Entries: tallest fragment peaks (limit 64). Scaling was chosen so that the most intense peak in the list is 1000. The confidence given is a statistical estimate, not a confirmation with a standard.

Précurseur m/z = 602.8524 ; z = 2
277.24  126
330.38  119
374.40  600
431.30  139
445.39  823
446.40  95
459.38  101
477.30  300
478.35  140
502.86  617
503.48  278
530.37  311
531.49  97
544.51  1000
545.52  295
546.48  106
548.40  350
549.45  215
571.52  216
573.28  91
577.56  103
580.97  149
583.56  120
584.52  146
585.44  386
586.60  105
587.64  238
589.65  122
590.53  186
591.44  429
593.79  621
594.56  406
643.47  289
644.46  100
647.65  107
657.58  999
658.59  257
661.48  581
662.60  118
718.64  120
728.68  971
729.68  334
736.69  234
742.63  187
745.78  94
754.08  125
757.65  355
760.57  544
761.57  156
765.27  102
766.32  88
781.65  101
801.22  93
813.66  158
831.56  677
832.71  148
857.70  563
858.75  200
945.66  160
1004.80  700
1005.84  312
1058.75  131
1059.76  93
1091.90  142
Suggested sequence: LSFEAIVANLK (99%)
Mods: none
Formula: C56H93N13O16
Calculated mass: 1203.6863 Da
Error: +3.3 ppm
Intensity explained: 71%
Backbone bonds with an ion: 9 of 10
Observed mass: 1203.690 Da
Residues the ladder does not order: L1-S2
Annotation: {"330.38": "b3-H2O", "374.40": "y3", "445.39": "y4", "446.40": "y4 isotope", "459.38": "b4-H2O", "477.30": "b4", "502.86": "y9²⁺", "530.37": "b5-H2O", "531.49": "b5-H2O isotope", "544.51": "y5", "545.52": "y5 isotope", "548.40": "b5", "593.79": "precursor-H2O²⁺", "643.47": "b6-H2O", "644.46": "b6-H2O isotope", "657.58": "y6", "658.59": "y6 isotope", "661.48": "b6", "662.60": "b6 isotope", "728.68": "y7", "729.68": "y7 isotope", "742.63": "b7-H2O", "760.57": "b7", "761.57": "b7 isotope", "813.66": "b8-H2O", "831.56": "b8", "832.71": "b8 isotope", "857.70": "y8", "858.75": "y8 isotope", "945.66": "b9", "1004.80": "y9", "1005.84": "y9 isotope", "1058.75": "b10", "1059.76": "b10 isotope"}

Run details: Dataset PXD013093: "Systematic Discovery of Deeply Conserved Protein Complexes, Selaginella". Sampled organism(s): Selaginella moellendorffii. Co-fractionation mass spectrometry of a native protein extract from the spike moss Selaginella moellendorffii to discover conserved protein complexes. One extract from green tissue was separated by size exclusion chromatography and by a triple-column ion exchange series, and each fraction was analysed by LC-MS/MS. Native extract in Tris/NaCl/NP40 buffer; SEC or triple-column ion exchange (PolyWax, PolyWax, PolyCAT) HPLC fractionation; SP3 or ultrafiltration buffer exchange, reduction/alkylation, trypsin digest, C18 desalting; 75 min data-dependent LC-MS/MS on Orbitrap Fusion/Lumos. Digest: trypsin. Note that the instrument was Orbitrap Fusion Lumos. Fragment m/z values are accurate only to about 0.5.